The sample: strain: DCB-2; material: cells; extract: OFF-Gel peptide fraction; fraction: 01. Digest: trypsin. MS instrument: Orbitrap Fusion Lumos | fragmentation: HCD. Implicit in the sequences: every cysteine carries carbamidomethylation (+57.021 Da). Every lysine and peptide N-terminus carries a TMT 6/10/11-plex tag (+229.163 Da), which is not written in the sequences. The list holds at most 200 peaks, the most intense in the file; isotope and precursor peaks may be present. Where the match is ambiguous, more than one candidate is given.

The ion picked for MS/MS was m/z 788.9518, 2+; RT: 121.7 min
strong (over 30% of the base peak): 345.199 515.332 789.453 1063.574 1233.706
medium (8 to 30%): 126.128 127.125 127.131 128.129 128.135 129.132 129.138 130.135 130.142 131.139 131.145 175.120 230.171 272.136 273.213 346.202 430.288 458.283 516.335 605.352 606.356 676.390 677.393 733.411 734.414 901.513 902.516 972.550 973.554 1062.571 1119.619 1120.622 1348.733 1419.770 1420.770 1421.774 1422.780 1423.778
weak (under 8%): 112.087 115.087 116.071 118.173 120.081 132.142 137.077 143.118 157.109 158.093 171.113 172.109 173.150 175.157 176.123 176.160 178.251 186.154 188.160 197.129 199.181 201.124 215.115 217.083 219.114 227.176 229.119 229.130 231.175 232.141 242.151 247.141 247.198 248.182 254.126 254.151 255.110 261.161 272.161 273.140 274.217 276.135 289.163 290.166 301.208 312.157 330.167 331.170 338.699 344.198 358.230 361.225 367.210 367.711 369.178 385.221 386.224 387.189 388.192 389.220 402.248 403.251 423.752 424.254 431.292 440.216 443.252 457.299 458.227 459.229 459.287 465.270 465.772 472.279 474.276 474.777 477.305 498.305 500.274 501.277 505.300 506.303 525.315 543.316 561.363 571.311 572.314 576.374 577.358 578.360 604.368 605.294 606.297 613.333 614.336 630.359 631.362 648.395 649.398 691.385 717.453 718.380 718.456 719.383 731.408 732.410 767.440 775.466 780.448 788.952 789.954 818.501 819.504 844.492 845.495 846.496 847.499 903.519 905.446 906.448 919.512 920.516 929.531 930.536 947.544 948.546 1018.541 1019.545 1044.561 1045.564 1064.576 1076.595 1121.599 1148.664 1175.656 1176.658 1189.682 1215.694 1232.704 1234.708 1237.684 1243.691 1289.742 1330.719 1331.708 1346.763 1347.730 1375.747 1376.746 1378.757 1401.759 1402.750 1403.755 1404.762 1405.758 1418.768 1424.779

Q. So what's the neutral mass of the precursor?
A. With 1.00728 as the proton mass, (m/z − 1.00728) × 2 = 1575.889 Da.

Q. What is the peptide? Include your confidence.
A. DIFAGITDIIGGR, probability 99%

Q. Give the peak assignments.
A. [(112.087, "imm. R-NH3"), (120.081, "imm. F"), (126.128, "reporter ion"), (127.125, "reporter ion"), (127.131, "reporter ion"), (128.129, "reporter ion"), (128.135, "reporter ion"), (129.132, "reporter ion"), (129.138, "reporter ion"), (130.135, "reporter ion"), (130.142, "reporter ion"), (131.139, "reporter ion"), (131.145, "reporter ion"), (132.142, "reporter ion iso1"), (143.118, "GI-CO internal"), (157.109, "y1-H2O"), (158.093, "y1-NH3"), (171.113, "GI internal"), (175.120, "y1"), (176.123, "y1 iso1"), (199.181, "II-CO internal"), (201.124, "DI-CO internal"), (215.115, "y2-NH3"), (217.083, "TD internal"), (219.114, "FA internal"), (227.176, "II internal"), (229.119, "DI internal"), (230.171, "intact tag"), (231.175, "intact tag iso1"), (232.141, "y2"), (242.151, "AGI internal"), (254.151, "GIT-H2O internal"), (261.161, "IF internal"), (272.136, "y3-NH3"), (272.161, "GIT internal"), (273.140, "y3-NH3 iso1"), (276.135, "FAG internal"), (289.163, "y3"), (290.166, "y3 iso1"), (312.157, "ITD-H2O internal"), (330.167, "ITD internal"), (331.170, "ITD internal iso1"), (345.199, "b1"), (346.202, "b1 iso1"), (385.221, "y4-NH3"), (386.224, "y4-NH3 iso1"), (387.189, "GITD internal"), (388.192, "GITD internal iso1"), (389.220, "IFAG internal"), (402.248, "y4"), (403.251, "y4 iso1"), (430.288, "a2"), (431.292, "a2 iso1"), (443.252, "ITDI internal"), (458.283, "b2"), (459.287, "b2 iso1"), (498.305, "y5-NH3"), (515.332, "y5"), (516.335, "y5 iso1"), (577.358, "a3"), (578.360, "a3 iso1"), (605.352, "b3"), (606.356, "b3 iso1"), (613.333, "y6-NH3"), (614.336, "y6-NH3 iso1"), (630.359, "y6"), (631.362, "y6 iso1"), (648.395, "a4"), (649.398, "a4 iso1"), (676.390, "b4"), (677.393, "b4 iso1"), (731.408, "y7"), (732.410, "y7 iso1"), (733.411, "b5"), (734.414, "b5 iso1"), (788.952, "parent^2"), (818.501, "a6"), (844.492, "y8"), (846.496, "b6"), (847.499, "b6 iso1"), (901.513, "y9"), (929.531, "b7-H2O"), (930.536, "b7-H2O iso1"), (947.544, "b7"), (972.550, "y10"), (1044.561, "b8-H2O"), (1062.571, "b8"), (1119.619, "y11"), (1175.656, "b9"), (1232.704, "y12")]

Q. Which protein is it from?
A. UPF0145 protein Dhaf_3855 (Dhaf_3855, B8FS83), residues 34 to 46.